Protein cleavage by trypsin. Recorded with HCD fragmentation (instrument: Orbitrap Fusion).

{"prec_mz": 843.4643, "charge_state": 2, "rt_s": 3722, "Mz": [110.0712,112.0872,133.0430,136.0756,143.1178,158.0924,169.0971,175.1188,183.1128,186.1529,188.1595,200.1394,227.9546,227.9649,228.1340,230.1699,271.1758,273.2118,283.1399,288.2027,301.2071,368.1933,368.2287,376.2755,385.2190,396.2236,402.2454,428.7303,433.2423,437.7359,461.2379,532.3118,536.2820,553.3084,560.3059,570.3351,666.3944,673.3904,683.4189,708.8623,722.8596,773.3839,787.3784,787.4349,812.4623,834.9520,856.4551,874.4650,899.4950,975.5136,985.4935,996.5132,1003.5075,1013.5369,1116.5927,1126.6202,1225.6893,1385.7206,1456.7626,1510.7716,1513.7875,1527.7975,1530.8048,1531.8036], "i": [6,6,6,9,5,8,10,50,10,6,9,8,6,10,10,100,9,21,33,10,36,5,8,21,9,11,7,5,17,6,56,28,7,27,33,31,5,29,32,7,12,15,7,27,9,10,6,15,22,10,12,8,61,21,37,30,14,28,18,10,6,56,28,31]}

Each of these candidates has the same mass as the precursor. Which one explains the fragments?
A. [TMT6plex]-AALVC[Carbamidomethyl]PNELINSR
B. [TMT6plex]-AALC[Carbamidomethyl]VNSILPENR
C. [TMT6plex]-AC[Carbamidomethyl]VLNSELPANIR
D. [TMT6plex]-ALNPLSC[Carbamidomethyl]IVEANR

Candidate C: [TMT6plex]-AC[Carbamidomethyl]VLNSELPANIR. For the b and y ions, the match counts are 3 for A, 3 for B, 19 for C and 3 for D.

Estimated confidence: secure
Labelled peaks: 112.0872 Imm-R-NH3 | 133.0430 Imm-C(cam) | 158.0924 y1-NH3 | 169.0971 int. PA | 175.1188 y1 | 200.1394 int. LN-CO | 228.1340 int. LN | 230.1699 tag ion | 271.1758 y2-NH3 | 273.2118 a1 | 283.1399 int. PAN | 288.2027 y2 | 301.2071 b1 | 385.2190 y3-NH3 | 396.2236 int. LPAN | 402.2454 y3 | 433.2423 a2 | 461.2379 b2 | 532.3118 a3 | 553.3084 y5-NH3 | 560.3059 b3 | 570.3351 y5 | 666.3944 y6-NH3 | 673.3904 b4 | 683.4189 y6 | 787.4349 b5 | 812.4623 y7 | 834.9520 precursor-NH3++ | 856.4551 b6-H2O | 874.4650 b6 | 899.4950 y8 | 975.5136 a7 | 985.4935 b7-H2O | 996.5132 y9-NH3 | 1003.5075 b7 | 1013.5369 y9 | 1116.5927 b8 | 1126.6202 y10 | 1225.6893 y11 | 1385.7206 y12